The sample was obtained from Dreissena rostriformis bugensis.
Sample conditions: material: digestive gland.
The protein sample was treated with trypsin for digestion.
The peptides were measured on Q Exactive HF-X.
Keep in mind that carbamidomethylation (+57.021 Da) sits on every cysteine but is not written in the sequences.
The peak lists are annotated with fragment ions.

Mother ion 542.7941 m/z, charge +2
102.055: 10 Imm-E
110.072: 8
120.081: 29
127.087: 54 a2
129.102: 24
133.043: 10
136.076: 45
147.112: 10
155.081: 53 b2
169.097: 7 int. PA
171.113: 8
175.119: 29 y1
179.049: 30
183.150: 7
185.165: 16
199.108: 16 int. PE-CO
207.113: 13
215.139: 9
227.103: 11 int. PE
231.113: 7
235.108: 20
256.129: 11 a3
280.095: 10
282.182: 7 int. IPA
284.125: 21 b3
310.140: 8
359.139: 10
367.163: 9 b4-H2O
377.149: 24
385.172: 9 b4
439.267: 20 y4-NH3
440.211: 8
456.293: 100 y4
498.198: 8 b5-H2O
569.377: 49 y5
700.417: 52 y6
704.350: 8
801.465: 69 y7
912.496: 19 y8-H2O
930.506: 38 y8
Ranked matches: {"GPETMIPAIR": "99%"}
Modifications: none
Elemental formula: C47H81N13O14S
Mass error: -0.9 ppm
Bonds covered: 6 of 9
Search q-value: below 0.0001
Order not shown by the fragments: G1-P2, P7-I9